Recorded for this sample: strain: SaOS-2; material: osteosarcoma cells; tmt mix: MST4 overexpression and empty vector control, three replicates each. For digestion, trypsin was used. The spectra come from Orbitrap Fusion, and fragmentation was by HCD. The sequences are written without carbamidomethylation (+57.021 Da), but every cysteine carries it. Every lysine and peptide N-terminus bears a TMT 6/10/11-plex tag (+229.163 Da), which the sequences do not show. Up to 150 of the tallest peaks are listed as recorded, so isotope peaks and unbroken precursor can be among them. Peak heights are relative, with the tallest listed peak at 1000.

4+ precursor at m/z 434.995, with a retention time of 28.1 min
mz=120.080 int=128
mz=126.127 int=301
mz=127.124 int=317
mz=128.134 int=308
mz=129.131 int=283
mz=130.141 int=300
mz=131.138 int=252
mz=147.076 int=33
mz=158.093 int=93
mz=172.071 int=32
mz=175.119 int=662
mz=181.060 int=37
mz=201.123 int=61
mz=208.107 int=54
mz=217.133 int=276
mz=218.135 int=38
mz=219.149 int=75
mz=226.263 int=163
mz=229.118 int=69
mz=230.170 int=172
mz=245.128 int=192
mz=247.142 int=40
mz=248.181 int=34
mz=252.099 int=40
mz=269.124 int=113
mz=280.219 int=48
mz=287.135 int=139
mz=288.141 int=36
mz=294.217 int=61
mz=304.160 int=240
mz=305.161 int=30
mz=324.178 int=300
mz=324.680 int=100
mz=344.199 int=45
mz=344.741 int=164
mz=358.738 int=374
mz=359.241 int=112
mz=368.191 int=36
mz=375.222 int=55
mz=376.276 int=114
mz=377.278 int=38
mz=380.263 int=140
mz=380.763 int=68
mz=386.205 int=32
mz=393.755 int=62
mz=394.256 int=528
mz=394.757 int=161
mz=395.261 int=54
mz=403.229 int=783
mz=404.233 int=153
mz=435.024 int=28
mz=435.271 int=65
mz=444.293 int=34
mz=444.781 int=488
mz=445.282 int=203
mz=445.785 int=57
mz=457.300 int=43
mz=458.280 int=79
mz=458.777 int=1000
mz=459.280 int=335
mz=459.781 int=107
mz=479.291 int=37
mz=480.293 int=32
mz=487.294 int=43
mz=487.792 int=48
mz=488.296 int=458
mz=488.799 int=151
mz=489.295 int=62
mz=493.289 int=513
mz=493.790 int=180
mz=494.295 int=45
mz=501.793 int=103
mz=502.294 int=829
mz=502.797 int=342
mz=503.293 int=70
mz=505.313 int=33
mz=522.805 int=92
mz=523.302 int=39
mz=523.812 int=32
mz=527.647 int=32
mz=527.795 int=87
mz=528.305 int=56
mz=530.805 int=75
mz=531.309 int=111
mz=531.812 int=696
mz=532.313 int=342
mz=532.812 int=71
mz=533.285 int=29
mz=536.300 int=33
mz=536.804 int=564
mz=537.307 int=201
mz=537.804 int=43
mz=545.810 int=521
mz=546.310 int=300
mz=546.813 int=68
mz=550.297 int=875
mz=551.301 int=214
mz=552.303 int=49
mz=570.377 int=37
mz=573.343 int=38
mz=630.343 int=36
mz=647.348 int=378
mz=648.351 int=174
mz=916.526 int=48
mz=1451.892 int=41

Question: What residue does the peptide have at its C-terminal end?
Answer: R, that is, arginine.

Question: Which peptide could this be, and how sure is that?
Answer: {"KEAESSPFVER": 0.99}

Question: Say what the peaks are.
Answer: 120.080 [imm F]; 126.127 [reporter ion]; 127.124 [reporter ion]; 128.134 [reporter ion]; 129.131 [reporter ion]; 130.141 [reporter ion]; 131.138 [reporter ion]; 158.093 [y1-NH3]; 175.119 [y1]; 201.123 [VE-CO internal]; 217.133 [PF-CO internal]; 218.135 [PF-CO internal isotope]; 219.149 [FV-CO internal]; 229.118 [VE internal]; 230.170 [tag ion]; 245.128 [PF internal]; 247.142 [FV internal]; 287.135 [y2-NH3]; 288.141 [y2-NH3 isotope]; 294.217 [b1++]; 304.160 [y2]; 305.161 [y2 isotope]; 324.178 [y5++]; 324.680 [y5++ isotope]; 344.199 [PFV internal]; 358.738 [b2++]; 359.241 [b2++ isotope]; 386.205 [y3-NH3]; 394.256 [b3++]; 394.757 [b3++ isotope]; 395.261 [b3++ 2nd isotope]; 403.229 [y3]; 404.233 [y3 isotope]; 458.777 [b4++]; 459.280 [b4++ isotope]; 459.781 [b4++ 2nd isotope]; 493.289 [b5-H2O++]; 493.790 [b5-H2O++ isotope]; 494.295 [b5-H2O++ 2nd isotope]; 502.294 [b5++]; 502.797 [b5++ isotope]; 536.804 [b6-H2O++]; 537.307 [b6-H2O++ isotope]; 537.804 [b6-H2O++ 2nd isotope]; 545.810 [b6++]; 546.310 [b6++ isotope]; 546.813 [b6++ 2nd isotope]; 550.297 [y4]; 551.301 [y4 isotope]; 552.303 [y4 2nd isotope]; 647.348 [y5]; 648.351 [y5 isotope]

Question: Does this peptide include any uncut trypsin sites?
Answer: 1, namely after K1.